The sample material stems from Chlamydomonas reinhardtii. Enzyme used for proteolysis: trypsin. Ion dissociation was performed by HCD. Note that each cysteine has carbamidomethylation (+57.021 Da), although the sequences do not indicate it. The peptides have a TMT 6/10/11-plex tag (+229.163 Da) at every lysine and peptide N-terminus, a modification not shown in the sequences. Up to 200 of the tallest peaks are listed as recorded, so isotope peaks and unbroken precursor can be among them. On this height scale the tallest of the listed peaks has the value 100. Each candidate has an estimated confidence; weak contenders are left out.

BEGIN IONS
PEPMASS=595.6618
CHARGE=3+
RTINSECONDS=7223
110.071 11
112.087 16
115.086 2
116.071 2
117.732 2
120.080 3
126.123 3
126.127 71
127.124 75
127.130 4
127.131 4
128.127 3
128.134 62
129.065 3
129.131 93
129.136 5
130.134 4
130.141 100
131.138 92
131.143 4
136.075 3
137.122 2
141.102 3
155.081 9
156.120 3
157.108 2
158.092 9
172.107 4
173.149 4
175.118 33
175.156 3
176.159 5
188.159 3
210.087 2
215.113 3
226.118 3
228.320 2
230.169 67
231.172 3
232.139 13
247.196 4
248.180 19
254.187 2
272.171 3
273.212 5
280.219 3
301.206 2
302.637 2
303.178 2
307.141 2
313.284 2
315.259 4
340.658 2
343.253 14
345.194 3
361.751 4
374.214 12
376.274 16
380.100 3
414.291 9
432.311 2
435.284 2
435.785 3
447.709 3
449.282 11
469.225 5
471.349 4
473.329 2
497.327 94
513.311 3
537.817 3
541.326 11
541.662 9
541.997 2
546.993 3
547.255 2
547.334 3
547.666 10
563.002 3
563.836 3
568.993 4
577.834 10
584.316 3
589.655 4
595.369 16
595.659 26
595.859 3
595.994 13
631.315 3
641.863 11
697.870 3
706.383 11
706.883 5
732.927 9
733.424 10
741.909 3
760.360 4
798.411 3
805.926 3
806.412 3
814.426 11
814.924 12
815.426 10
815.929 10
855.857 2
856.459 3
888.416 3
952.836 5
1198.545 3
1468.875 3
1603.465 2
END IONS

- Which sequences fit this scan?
  KYFQEQEAAGR
Assignment confidence: 99%
Other possibilities: none found

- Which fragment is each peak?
  112.087 Imm-R-NH3, 120.080 Imm-F, 126.123 reporter ion, 126.127 reporter ion, 127.124 reporter ion, 127.130 reporter ion, 127.131 reporter ion, 128.127 reporter ion, 128.134 reporter ion, 129.131 reporter ion, 129.136 reporter ion, 130.134 reporter ion, 130.141 reporter ion, 131.138 reporter ion, 131.143 reporter ion, 136.075 Imm-Y, 157.108 y1-H2O, 158.092 y1-NH3, 175.118 y1, 215.113 y2-NH3, 230.169 whole tag, 231.172 whole tag iso1, 232.139 y2, 303.178 y3, 374.214 y4, 449.282 b3++, 513.311 b4++, 577.834 b5++, 589.655 p-H2O+++, 595.659 p+++, 595.994 p+++ iso1, 631.315 y6, 641.863 b6++, 697.870 b7-NH3++, 706.383 b7++, 706.883 b7++ iso1, 741.909 b8++, 760.360 y7, 805.926 b10++, 888.416 y8, 1198.545 y10

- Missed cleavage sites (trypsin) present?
  After K1; 1 in total.

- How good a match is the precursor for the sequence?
  Expected m/z 595.6614; deviation +0.7 ppm.

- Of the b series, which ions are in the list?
  b3, b4, b5, b6, b7, b8 and b10.

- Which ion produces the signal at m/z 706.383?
  The peak at m/z 706.383 is b7++: the first 7 residues (KYFQEQE), charge 2+.